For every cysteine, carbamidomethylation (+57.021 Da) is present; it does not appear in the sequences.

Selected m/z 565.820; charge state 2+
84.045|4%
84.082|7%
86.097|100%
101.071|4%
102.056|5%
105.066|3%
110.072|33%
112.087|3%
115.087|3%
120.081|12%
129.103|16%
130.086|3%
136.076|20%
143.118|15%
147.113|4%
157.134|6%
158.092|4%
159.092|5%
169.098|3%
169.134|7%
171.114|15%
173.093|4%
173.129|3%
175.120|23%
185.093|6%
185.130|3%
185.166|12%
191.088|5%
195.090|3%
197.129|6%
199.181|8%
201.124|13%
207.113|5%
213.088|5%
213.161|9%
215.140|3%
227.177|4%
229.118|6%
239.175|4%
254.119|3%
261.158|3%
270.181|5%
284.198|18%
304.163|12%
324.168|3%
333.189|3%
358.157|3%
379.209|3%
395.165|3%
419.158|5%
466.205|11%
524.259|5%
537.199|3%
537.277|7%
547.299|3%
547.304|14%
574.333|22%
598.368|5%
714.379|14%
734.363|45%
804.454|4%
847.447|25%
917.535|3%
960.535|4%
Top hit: GLLLCGALASR
Confidence: secure
Elemental formula: C48H87N15O14S | Intensity explained: 48% | Backbone bonds with an ion: 6 of 10 | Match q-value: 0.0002 | From protein: Phosphoserine phosphatase RsbU (rsbU8, A0ABY3YX02) | Precursor neutral mass: 1129.625 Da | Stretches of unproven order: G1-L2, G6-L8, A9-S10
Ion assignments:
m/z 175.12: y1
m/z 333.19: y3
m/z 574.33: y6
m/z 734.36: y7
m/z 847.45: y8
m/z 960.54: y9
m/z 171.11: b2
m/z 284.20: b3
m/z 158.09: y1-NH3
m/z 143.12: a2
m/z 157.13: internal AL-CO
m/z 185.13: internal AL
m/z 199.18: internal LL-CO
m/z 227.18: internal LL
m/z 86.10: immonium L/I
m/z 112.09: immonium R-NH3

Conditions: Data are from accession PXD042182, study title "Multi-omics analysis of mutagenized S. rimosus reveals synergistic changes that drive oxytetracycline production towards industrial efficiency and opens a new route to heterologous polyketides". Species of origin: Streptomyces rimosus subsp. rimosus. Recorded for this sample: material: cells. The proteins underwent trypsin digestion. Instrument | Q Exactive HF. Peaks come from MaxQuant's processed lists, in which most multiply charged fragments are given as 1+.